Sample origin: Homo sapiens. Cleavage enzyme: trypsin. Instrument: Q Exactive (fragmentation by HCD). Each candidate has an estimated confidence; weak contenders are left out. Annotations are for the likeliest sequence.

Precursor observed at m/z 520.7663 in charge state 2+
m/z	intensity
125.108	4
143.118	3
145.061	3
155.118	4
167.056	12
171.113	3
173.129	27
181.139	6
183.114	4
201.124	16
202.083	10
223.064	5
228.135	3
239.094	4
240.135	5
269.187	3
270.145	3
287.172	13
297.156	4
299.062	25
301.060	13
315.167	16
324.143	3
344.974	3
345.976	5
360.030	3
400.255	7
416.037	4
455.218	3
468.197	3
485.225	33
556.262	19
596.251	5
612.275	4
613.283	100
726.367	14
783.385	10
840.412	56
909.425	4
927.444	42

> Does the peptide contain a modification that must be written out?
Yes. Reportable: carbamidomethylation on C10 and a heavy SILAC label on R11.

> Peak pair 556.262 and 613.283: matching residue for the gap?
A gap of 57.021 fits glycine (G), residue mass 57.021.

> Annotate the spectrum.
181.139	y1+ +R[+6.0201]
485.225	y4+ +GSC[+57.0215]
556.262	y5+ +A
613.283	y6+ +G
726.367	y7+ +L
783.385	y8+ +G
840.412	y9+ +G
927.444	y10+ +S
201.124	b2+ +LS
315.167	b4+ +GG
324.143	y2-NH3+
468.197	y4-NH3+
596.251	y6-NH3+
909.425	y10-H2O+
455.218	y10-H2O++
183.114	b2-H2O+
240.135	b3-H2O+
297.156	b4-H2O+
173.129	a2+
287.172	a4+
143.118	internal-GL-CO
145.061	internal-SG
171.113	internal-GL
202.083	internal-SGG
228.135	internal-GGL

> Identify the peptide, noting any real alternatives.
LSGGLGAGSC[+57.0215]R[+6.0201]
Probability: 99%